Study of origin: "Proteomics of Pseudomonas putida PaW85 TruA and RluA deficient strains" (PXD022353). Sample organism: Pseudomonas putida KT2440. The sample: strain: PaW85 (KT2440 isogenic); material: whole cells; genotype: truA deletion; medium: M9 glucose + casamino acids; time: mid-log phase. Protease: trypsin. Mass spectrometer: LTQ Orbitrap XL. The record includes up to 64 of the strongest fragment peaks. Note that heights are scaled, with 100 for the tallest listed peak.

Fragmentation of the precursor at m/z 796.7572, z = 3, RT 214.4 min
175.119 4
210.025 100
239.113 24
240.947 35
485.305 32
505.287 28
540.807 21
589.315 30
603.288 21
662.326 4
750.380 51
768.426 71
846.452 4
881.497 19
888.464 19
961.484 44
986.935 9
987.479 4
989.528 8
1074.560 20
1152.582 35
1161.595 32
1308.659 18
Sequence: GSLKVPADIQAFSLN(deam)ALDVEATK
Conf.: strong, 90%
PTMs: deamidation on N15 | Error: -3.6 ppm | Share of listed intensity explained: 46% | Bond coverage: 10 of 22 | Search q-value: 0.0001 | Protein match: Saccharopine dehydrogenase (PP_2928, Q88IS1) | Location: 52-74 | Taxon: Pseudomonas putida | Neutral mass: 2387.250 Da | Order taken from the database: G1-V5, P6-D8, A16-L17, D18-K23
Explained peaks: 662.326 = y6 | 846.452 = y8 | 961.484 = y9 | 1074.560 = y10 | 1161.595 = y11 | 1308.659 = y12 | 485.305 = b5 | 768.426 = b8 | 881.497 = b9 | 505.287 = b10^2+ | 540.807 = b11^2+